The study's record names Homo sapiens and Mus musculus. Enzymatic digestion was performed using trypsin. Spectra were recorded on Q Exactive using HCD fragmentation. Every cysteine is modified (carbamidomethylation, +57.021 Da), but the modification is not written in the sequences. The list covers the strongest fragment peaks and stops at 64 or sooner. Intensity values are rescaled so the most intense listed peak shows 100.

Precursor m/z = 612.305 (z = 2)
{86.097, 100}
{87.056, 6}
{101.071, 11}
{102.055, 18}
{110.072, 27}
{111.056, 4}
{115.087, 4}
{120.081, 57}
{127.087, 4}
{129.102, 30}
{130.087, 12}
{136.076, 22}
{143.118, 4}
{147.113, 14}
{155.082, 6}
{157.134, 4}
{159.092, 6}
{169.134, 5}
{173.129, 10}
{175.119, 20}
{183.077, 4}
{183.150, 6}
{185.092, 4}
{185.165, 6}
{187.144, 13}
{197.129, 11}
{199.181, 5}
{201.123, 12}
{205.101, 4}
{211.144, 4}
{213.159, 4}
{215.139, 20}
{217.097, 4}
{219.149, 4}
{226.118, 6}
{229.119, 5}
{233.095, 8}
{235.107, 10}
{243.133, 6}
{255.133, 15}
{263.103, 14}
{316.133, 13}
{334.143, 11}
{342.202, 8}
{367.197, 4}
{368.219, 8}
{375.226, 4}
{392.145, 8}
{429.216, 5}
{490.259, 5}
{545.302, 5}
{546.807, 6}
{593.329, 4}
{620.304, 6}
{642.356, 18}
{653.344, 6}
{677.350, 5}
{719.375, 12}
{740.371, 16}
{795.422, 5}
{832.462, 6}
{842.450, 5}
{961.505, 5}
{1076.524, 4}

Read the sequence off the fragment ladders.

Precursor record: m/z 612.305 | charge 2+ | neutral mass 1222.595 Da.

The y-ion series, read from the C-terminus, with a start of 19.018 (water plus a proton):
y1 147.113: +128.095 = K
y3 375.226: +228.113 = a gap consistent with D + L/I, or E + V, or M + P
y5 620.304: +245.078 = a gap consistent with M + N
y6 719.375: +99.071 = V
y7 832.462: +113.087 = L/I
y8 961.505: +129.043 = E
y9 1076.524: +115.019 = D
Gap between the last y ion and the whole peptide (MH+): 147.08 = F

The b series is read from the N-terminus and starts from a proton (1.007):
b2 263.103: +262.096 = a gap consistent with D + F, or M + M
b3 392.145: +129.042 = E

Reading, N- to C-terminus: FDELV<gap 245.078><gap 228.113>K (unresolved stretches are given as masses). L is written for L/I.

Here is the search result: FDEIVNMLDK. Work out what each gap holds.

245.078 Da is NM, whose residues add up to 245.083.
228.113 Da is LD, whose residues add up to 228.111.
The whole peptide comes to 1222.590 Da, against 1222.595 measured.

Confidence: firm, 99%
Interpreted peaks:
- 147.11: y1
- 375.23: y3
- 620.30: y5
- 719.38: y6
- 832.46: y7
- 961.51: y8
- 1076.52: y9
- 263.10: b2
- 392.15: b3
- 129.10: y1-18
- 130.09: y1-17
- 235.11: a2
- 342.20: int. EIV
- 86.10: imm. L/I
- 87.06: imm. N
- 102.06: imm. E
- 120.08: imm. F